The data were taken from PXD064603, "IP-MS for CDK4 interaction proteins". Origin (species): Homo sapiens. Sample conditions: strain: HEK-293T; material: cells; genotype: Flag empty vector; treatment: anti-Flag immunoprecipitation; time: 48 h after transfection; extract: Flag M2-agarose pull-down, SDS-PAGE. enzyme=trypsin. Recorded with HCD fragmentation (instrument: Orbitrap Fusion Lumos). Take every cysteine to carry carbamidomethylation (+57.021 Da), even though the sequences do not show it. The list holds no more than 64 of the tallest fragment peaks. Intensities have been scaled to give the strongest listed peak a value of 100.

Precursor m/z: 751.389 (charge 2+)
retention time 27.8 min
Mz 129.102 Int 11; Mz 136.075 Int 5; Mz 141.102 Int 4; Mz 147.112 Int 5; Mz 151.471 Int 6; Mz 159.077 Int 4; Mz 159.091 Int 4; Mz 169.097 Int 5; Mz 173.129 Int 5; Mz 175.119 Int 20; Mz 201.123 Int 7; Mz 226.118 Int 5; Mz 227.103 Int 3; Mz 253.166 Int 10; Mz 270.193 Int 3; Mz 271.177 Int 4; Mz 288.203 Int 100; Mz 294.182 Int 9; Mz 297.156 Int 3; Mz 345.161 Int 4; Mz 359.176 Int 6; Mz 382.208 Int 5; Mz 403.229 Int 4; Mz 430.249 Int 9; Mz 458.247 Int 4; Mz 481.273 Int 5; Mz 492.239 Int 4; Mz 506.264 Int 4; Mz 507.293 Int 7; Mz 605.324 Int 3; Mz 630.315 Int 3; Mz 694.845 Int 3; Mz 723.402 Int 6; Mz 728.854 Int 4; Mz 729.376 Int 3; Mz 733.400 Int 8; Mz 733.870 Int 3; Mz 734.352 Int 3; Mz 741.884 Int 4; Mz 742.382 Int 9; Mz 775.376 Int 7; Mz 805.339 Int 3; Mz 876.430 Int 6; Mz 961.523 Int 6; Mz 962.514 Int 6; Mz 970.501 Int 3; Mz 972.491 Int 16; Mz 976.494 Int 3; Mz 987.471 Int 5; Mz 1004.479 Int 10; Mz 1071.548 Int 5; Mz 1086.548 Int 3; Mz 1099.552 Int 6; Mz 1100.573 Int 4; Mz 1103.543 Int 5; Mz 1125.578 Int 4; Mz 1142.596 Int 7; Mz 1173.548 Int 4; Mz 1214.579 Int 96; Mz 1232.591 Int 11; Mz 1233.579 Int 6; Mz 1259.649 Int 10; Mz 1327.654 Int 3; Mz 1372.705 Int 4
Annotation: y1 +R (175.12), y2 +L (288.20), y3 +D (403.23), y6 +GWE (775.38), y7 +T (876.43), y8 +Q (1004.48), y9 +V (1103.54), y10 +E (1232.59), y11(2+) +R (694.85), b2 +LR (270.19), b8 (970.50), b9 +E (1099.55), b10 +D (1214.58), b11 +L (1327.65), y2-17 (271.18), b2-17 (253.17), b3-17 (382.21), b4-17 (481.27), parent-18(2+) (742.38), internal TG (159.08), immonium W (159.09)
Assignment: LREVQTGWEDLR [very high, 99%]
Mods: none; Cleavages seen: 10 of 11; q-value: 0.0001; Protein's organism: Homo sapiens